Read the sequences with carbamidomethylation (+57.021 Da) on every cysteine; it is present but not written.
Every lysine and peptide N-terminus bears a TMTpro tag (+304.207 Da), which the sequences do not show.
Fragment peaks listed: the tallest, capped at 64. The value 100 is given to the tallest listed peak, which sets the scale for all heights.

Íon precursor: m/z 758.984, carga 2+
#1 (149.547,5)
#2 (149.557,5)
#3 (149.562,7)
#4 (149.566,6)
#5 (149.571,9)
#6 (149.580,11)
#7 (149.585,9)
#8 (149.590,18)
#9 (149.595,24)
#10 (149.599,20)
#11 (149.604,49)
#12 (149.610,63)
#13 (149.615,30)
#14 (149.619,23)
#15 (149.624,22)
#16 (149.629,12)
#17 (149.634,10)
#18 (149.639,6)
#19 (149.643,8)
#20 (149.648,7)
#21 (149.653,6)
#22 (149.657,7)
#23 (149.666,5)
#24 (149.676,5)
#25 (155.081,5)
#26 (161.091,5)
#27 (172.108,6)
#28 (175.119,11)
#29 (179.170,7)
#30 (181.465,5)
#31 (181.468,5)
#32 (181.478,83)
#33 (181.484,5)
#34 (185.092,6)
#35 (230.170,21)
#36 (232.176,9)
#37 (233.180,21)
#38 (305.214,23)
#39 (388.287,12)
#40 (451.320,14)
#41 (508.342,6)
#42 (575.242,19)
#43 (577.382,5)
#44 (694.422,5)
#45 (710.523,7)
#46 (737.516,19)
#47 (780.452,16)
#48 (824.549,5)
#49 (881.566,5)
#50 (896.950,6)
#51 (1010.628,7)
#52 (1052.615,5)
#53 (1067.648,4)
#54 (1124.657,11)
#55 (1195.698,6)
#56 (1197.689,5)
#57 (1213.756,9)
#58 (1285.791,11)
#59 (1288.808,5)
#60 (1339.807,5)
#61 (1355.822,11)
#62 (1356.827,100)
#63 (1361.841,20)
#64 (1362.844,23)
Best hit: KSGGAGK
Est. probability: 0.90
Lower-ranked matches: -
Mods: only the fixed ones | Calculated mass: 1515.9555 Da | Matched intensity: 9% | Backbone bonds with an ion: 5 of 6 | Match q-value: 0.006 | Measured neutral mass: 1515.953 Da | Order not shown by the fragments: G4-A5
Fragment ions: whole tag (305.214), y1 (451.320), y2 (508.342), b1 (737.516), y6 (780.452), b2 (824.549), b3 (881.566)

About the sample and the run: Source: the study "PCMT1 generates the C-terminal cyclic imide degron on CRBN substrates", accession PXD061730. Species in the dataset: Homo sapiens and Mus musculus. The proteins underwent trypsin digestion. Acquisition: HCD on Orbitrap Eclipse.